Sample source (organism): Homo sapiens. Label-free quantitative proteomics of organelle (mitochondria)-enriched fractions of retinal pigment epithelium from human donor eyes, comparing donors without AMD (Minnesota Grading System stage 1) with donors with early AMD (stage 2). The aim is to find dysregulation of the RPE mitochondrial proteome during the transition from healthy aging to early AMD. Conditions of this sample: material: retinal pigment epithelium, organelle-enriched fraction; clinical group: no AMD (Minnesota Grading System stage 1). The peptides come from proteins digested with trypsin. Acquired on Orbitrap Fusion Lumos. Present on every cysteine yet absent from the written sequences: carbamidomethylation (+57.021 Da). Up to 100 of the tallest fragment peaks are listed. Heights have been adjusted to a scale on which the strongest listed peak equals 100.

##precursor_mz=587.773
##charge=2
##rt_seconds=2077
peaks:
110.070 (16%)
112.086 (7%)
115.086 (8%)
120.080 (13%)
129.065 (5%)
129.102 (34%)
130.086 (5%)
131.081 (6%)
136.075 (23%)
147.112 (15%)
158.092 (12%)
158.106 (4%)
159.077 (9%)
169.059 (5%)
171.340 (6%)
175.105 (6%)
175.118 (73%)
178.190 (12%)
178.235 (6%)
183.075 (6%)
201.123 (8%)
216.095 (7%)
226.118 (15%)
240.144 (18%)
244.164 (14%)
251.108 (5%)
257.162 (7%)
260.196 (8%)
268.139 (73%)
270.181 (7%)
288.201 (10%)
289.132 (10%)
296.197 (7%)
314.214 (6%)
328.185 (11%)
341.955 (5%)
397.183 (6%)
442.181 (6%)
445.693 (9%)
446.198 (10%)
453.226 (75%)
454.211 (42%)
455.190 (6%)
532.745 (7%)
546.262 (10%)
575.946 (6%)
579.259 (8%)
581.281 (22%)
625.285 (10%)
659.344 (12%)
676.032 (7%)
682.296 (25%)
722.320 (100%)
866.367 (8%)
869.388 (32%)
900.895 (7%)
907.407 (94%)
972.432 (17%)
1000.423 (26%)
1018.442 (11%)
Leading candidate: [Gln->pyro-Glu]-QRPQGGDFMR (very high)
Modified residues: cyclisation to pyroglutamate on the N-terminus
Intensity explained: 64%
Backbone bonds with an ion: 5 of 9
Organism: Homo sapiens
Order not shown by the fragments: Q1-R2, P3-Q4, G5-D7
Labelled peaks:
- 175.118: y1
- 453.226: y3
- 682.296: y6
- 907.407: y8
- 454.211: y8++
- 268.139: b2
- 722.320: b7
- 869.388: b8
- 1000.423: b9
- 158.092: y1-NH3
- 289.132: y2-NH3
- 445.693: y8-NH3++
- 240.144: a2
- 972.432: a9
- 579.259: prec-NH3++
- 226.118: int. PQ
- 455.190: int. PQGGD
- 112.086: immonium R-NH3
- 120.080: immonium F
- 446.198: y8-NH3++ isotope